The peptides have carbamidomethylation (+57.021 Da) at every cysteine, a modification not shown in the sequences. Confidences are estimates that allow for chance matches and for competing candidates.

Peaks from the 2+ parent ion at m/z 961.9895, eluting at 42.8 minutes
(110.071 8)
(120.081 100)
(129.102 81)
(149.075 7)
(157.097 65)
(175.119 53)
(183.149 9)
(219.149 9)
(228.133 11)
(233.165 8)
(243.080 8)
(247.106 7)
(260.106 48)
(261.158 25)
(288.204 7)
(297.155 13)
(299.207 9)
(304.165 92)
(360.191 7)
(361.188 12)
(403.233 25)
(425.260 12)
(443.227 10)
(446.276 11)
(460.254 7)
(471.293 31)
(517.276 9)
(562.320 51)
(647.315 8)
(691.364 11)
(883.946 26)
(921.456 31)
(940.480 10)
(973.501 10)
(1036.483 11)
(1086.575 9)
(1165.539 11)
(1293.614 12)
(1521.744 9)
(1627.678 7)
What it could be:
  [Carbamyl]-IFVGGIKEDTEEHHLR - 45%
  [Carbamyl]-LFVGGIKEDTEEHHLR - 45%
Leucine and isoleucine cannot be told apart here.
Ions assigned (best match):
mz,ion
110.071,immonium H
120.081,immonium F
129.102,a1
157.097,b1
175.119,y1
228.133,internal GGI
288.204,y2
299.207,internal GIK
304.165,b2
361.188,internal FVGG
403.233,b3
425.260,y3
460.254,b4
517.276,b5
562.320,y4
647.315,y10^2+
691.364,y5
883.946,y15^2+
921.456,y7
1036.483,y8
1293.614,y10

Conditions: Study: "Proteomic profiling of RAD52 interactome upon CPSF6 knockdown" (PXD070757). The origin of the sample is Homo sapiens. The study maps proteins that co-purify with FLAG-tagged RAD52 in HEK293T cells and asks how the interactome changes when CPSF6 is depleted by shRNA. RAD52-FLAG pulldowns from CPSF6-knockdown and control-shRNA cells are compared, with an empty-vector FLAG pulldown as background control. Recorded for this sample: strain: HEK293T; material: cells; genotype: control shRNA; treatment: RAD52-FLAG bait; extract: anti-FLAG immunoprecipitation. Digestion of the proteins employed trypsin. Instrument and fragmentation method: Q Exactive, HCD.